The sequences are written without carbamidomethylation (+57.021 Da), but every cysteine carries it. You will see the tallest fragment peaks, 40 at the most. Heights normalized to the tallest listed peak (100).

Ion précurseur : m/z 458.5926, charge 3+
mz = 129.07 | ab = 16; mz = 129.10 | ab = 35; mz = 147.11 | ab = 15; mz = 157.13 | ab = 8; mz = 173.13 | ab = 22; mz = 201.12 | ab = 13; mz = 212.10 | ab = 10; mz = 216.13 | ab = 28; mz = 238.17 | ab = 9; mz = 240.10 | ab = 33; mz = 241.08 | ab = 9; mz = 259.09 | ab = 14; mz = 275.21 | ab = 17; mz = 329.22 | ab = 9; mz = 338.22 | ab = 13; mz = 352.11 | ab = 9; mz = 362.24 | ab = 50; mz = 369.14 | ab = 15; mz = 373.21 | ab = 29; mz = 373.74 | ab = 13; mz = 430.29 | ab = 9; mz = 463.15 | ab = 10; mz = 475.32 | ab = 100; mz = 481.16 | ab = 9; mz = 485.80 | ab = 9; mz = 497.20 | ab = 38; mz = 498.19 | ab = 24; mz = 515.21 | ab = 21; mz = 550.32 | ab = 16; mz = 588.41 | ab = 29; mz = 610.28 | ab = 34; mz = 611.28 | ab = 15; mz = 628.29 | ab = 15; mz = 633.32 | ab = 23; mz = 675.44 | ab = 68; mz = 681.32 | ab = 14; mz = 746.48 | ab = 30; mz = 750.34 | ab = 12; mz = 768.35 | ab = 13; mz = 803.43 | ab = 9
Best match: QQEELASILSKK
Probability correct: 99%
Modified residues: none
Theoretical neutral mass: 1372.7562 Da
Matched intensity: 82%
Identified fragments: {"147.11": "y1", "275.21": "y2", "362.24": "y3", "475.32": "y4", "238.17": "y4²⁺", "588.41": "y5", "675.44": "y6", "338.22": "y6²⁺", "746.48": "y7", "373.74": "y7²⁺", "430.29": "y8²⁺", "515.21": "b4", "628.29": "b5", "129.10": "y1-H2O", "329.22": "y6-H2O²⁺", "485.80": "y9-H2O²⁺", "550.32": "y10-H2O²⁺", "240.10": "b2-NH3", "369.14": "b3-NH3", "497.20": "b4-H2O", "498.19": "b4-NH3", "610.28": "b5-H2O", "681.32": "b6-H2O", "768.35": "b7-H2O", "173.13": "internal SI-CO", "201.12": "internal SI", "216.13": "internal SK", "259.09": "internal EE"}

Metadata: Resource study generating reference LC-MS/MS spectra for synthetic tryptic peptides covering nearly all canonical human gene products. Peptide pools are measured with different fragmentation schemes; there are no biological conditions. Recorded for this sample: run type: standard. Tandem mass spectra were obtained by HCD. The peptides are synthetic standards.